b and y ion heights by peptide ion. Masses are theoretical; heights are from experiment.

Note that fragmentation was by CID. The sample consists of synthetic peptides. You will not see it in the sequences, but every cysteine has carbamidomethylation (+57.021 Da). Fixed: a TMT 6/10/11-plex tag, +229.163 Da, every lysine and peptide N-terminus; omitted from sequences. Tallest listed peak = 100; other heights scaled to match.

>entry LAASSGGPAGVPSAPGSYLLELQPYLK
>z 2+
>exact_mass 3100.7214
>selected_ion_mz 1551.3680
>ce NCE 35
              mz    Rel. Int. [%]              Ion
         485.328                3               b3
         489.360                4               y2
         572.361                8               b4
         652.423                3               y3
         659.393                6               b5
         716.414                8               b6
         749.476               48               y4
         773.435               20               b7
         870.488                1               b8
         877.534                7               y5
         941.525               22               b9
         990.619               15               y6
         998.547               50              b10
        1003.064                3            y16^2
        1081.109                1            y18^2
        1097.615              100              b11
        1119.661               12               y7
        1194.668                3              b12
        1222.175                2            y22^2
        1232.745               10               y8
        1281.700                7              b13
        1345.829                7               y9
        1352.737               23              b14
        1506.811                2              b16
        1508.893                4              y10
        1593.843                3              b17
        1595.925                3              y11
        1652.946                2              y12
        1749.999               41              y13
        1756.907                3              b18
        1821.036                9              y14
        1869.991                4              b19
        1908.068                2              y15
        1983.075                6              b20
END

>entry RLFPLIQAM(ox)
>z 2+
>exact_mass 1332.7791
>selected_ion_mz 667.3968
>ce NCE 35
              mz    Rel. Int. [%]              Ion
         237.090                7               y2
         365.149                6               y3
         372.242                2             b4^2
         386.271                5               b1
         428.784                7             b5^2
         478.233                8               y4
         485.326               16             b6^2
         499.355                6               b2
         549.355              100             b7^2
         584.874               96             b8^2
         591.317                8               y5
         646.424               45               b3
         688.370               16               y6
         743.477                1               b4
         835.438                4               y7
         856.561               15               b5
         948.522                1               y8
         969.645               41               b6
        1097.703               24               b7
        1168.740               12               b8
END

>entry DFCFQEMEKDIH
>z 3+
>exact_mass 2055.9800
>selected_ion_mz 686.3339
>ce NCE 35
              mz    Rel. Int. [%]              Ion
         269.161                5               y2
         345.197                4               b1
         384.188                1               y3
         492.266                2               b2
         501.268                3             y6^2
         565.789                2             y7^2
         629.819                3             y8^2
         652.296               12               b3
         741.446                3               y4
         783.368                2            y10^2
         799.365                6               b4
         837.407                9             b9^2
         856.902                2            y11^2
         870.488                4               y5
         894.920              100            b10^2
         927.423                4               b5
         951.463               58            b11^2
        1001.529                2               y6
        1056.466                5               b6
        1130.571                2               y7
        1316.549                1               b8
END

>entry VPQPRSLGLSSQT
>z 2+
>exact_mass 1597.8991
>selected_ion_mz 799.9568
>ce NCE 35
              mz    Rel. Int. [%]              Ion
         329.239               32               b1
         504.314                1             b7^2
         554.350                5               b3
         589.366                4             b9^2
         632.882                3            b10^2
         635.841                5            y12^2
         676.398                5            b11^2
         740.428               30            b12^2
        1007.620                1               b7
        1045.564               10              y10
        1173.622                1              y11
        1177.725                3               b9
        1264.757                1              b10
        1270.675              100              y12
        1351.790                2              b11
END

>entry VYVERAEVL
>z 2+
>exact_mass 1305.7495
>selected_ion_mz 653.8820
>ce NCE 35
              mz    Rel. Int. [%]              Ion
         231.170                3               y2
         329.239               13               b1
         438.761               18             b5^2
         474.279                8             b6^2
         492.302                9               b2
         538.801              100             b7^2
         587.351               26               y5
         588.335               56             b8^2
         591.370               14               b3
         716.394                5               y6
         720.413               20               b4
         815.462               10               y7
         978.525               45               y8
        1076.594                4               b7
END

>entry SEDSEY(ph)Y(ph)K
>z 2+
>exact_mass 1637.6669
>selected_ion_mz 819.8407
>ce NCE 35
              mz    Rel. Int. [%]              Ion
         317.202                4               b1
         376.276               11               y1
         446.245               14               b2
         539.708                1             y5^2
         561.272              100               b3
         597.222                1             y6^2
         619.305                6               y2
         648.304                8               b4
         777.346               16               b5
         862.335               11               y3
        1020.376                3               b6
        1078.410               78               y5
        1193.437               14               y6
        1263.406                5               b7
END

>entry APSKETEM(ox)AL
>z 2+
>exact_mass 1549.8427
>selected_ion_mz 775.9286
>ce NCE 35
              mz    Rel. Int. [%]              Ion
         301.207               40               b1
         398.260                1               b2
         485.292                3               b3
         486.300               34             b5^2
         536.824               14             b6^2
         580.265                3               y5
         601.345              100             b7^2
         625.829               46             y9^2
         674.863               75             b8^2
         709.307               11               y6
         710.381               88             b9^2
         842.550                3               b4
         971.593                6               b5
        1066.565                3               y7
        1072.640                5               b6
        1153.597                2               y8
        1201.683                6               b7
        1250.650               65               y9
END

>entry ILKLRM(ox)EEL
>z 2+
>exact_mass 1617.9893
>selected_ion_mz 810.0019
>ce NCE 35
              mz    Rel. Int. [%]              Ion
         343.254               11               b1
         456.338                7               b2
         463.844                2             b4^2
         537.222                1               y4
         541.894               26             b5^2
         582.336                2             y7^2
         615.412                5             b6^2
         638.878                7             y8^2
         679.933               48             b7^2
         693.324                9               y5
         744.455              100             b8^2
         813.596                4               b3
         926.680                8               b4
        1082.781                3               b5
        1163.666                5               y7
        1229.817                1               b6
        1276.750               10               y8
END

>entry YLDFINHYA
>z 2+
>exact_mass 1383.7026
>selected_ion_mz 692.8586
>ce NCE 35
              mz    Rel. Int. [%]              Ion
         252.614                1             y4^2
         253.118                2               y2
         390.177                6               y3
         393.234                2               b1
         504.220                4               y4
         506.318                2               b2
         566.803               71             b7^2
         617.304                1               y5
         621.345               29               b3
         648.335              100             b8^2
         764.373               13               y6
         768.413               10               b4
         881.497               20               b5
         995.540               52               b6
        1132.599                6               b7
END